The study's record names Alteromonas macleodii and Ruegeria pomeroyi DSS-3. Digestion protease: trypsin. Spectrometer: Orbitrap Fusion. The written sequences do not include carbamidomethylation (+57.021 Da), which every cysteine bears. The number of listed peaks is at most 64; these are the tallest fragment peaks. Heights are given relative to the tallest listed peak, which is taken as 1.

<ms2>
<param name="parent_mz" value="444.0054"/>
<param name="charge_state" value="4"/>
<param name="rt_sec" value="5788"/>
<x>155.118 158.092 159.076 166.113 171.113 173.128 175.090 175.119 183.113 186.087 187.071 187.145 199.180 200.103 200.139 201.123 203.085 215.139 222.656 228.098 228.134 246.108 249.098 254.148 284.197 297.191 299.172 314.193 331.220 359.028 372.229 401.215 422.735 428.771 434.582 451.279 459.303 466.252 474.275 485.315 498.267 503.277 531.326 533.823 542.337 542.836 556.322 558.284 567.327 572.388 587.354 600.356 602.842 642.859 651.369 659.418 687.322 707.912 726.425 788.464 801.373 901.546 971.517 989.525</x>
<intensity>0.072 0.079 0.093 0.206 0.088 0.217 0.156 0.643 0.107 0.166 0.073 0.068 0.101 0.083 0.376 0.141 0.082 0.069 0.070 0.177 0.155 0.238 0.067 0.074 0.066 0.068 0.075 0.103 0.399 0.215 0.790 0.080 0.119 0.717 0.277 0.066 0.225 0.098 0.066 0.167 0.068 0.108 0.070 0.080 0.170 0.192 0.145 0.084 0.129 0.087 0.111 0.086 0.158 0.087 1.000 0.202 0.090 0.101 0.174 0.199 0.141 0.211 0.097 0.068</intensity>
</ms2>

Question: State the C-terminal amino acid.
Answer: Arginine [R].

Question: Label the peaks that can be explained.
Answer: y1-NH3 = 158.09, y2++ = 166.11, a2 = 173.13, y1 = 175.12, b2-H2O = 183.11, b2 = 201.12, internal SGT-H2O = 228.10, internal SGT = 246.11, internal GLL = 284.20, internal PAK = 297.19, y2-NH3 = 314.19, y2 = 331.22, y11+++ = 434.58, y8++ = 503.28, y9++ = 567.33, y10++ = 602.84, y11-NH3++ = 642.86, y11++ = 651.37, y12++ = 707.91

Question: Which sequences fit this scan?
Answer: LSGTLPAKFEGLLDRR (very high)
Probable co-eluting peptide: MANILESLGVRK, charge 3, m/z 444.26; its peaks: b2 = 203.09, y4 = 459.30, y5 = 572.39, y6 = 659.42, y7 = 788.46, y8 = 901.55